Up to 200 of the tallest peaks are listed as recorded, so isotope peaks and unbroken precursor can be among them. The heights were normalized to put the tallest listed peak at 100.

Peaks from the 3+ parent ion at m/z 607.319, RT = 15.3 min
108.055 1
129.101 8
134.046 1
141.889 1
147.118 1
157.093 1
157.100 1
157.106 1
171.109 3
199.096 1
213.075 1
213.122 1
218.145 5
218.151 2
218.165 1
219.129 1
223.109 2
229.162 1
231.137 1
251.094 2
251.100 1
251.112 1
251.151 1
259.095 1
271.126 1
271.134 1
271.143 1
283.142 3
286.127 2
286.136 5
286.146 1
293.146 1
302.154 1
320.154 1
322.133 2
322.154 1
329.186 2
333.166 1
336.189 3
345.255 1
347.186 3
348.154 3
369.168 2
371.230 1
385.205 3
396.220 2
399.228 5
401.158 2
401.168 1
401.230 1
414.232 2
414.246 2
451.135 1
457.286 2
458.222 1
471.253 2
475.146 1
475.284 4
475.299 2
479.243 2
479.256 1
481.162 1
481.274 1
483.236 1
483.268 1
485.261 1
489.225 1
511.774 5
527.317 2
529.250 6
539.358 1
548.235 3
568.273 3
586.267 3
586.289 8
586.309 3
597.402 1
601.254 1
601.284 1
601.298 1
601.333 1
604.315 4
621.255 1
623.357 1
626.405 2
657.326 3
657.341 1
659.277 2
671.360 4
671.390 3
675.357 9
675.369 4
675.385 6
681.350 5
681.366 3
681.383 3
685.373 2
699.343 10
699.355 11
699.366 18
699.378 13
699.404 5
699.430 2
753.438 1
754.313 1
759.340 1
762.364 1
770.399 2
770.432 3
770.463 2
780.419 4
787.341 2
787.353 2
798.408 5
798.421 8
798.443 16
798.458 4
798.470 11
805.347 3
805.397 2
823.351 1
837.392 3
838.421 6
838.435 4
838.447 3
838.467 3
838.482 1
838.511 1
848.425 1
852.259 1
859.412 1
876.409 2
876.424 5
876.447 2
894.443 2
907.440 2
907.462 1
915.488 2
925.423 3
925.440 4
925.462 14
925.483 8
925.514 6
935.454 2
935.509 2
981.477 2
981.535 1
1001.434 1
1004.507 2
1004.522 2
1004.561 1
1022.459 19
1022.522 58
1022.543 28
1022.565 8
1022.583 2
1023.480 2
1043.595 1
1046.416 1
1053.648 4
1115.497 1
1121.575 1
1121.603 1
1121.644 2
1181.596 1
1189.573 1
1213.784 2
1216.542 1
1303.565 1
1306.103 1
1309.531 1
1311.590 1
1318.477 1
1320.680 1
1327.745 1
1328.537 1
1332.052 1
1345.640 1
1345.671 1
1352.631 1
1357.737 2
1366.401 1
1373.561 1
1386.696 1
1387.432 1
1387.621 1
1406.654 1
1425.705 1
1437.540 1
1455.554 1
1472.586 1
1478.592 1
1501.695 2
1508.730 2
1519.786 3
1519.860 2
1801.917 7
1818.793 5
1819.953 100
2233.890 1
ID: DGKLDGLVPSYAEKEAK
Posterior probability: 99%
Mods: none | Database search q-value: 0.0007 | Source protein: Anthrax toxin receptor 2 (ANTXR2, P58335) | Protein positions: 148-164 | Organism: Homo sapiens | Precursor neutral mass: 1818.935 Da | Order taken from the database: D1-K3
Labelled peaks:
147.12 y1
218.15 y2
347.19 y3
475.28 y4
604.32 y5
675.37 y6
838.44 y7
925.46 y8
1022.52 y9
511.77 y9^2
1121.58 y10
1519.79 y14
414.23 b4
529.25 b5
586.29 b6
699.37 b7
798.44 b8
1345.67 b13
837.39 b16^2
129.10 y1-18
329.19 y3-18
457.29 y4-18
586.31 y5-18
657.34 y6-18
907.44 y8-18
1004.51 y9-18
283.14 b3-18
396.22 b4-18
568.27 b6-18
681.35 b7-18
780.42 b8-18
483.24 b10-17^2
770.43 a8
601.30 parent-18^3
1819.95 parent
286.14 internal-LDG
348.15 internal-PSY
385.21 internal-DGLV
399.23 internal-LDGL
458.22 internal-AEKE
548.24 internal-PSYAE

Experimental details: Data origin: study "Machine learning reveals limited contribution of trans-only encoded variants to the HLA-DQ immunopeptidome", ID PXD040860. Sample species: Homo sapiens. Enzyme field: none; sample not digested. For these measurements the instrument was TripleTOF 5600.